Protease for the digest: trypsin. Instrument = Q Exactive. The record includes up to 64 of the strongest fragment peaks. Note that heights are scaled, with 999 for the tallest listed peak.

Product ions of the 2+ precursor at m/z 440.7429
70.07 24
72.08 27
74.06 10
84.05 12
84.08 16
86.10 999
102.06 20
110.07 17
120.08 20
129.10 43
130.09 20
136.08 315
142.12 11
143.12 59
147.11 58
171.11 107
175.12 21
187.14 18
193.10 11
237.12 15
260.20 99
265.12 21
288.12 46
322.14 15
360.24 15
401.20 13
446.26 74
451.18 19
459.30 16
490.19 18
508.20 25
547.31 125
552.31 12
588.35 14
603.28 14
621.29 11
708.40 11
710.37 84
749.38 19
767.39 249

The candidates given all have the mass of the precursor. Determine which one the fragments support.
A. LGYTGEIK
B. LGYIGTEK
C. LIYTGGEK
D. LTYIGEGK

Candidate A: LGYTGEIK. For the b and y ions, the match counts are 8 for A, 5 for B, 2 for C and 2 for D.

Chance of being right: 99%
Explained peaks: 74.06 imm(T), 84.05 imm(E-18), 84.08 imm(K-17), 86.10 imm(L/I), 102.06 imm(E), 129.10 y1-18, 130.09 y1-17, 136.08 imm(Y), 143.12 a2, 147.11 y1, 171.11 b2, 237.12 int(YT-28), 260.20 y2, 265.12 int(YT), 288.12 int(TGE), 322.14 int(GYT), 401.20 int(TGEI), 446.26 y4, 451.18 int(YTGE), 547.31 y5, 603.28 b6-18, 621.29 b6, 710.37 y6, 749.38 y7-18, 767.39 y7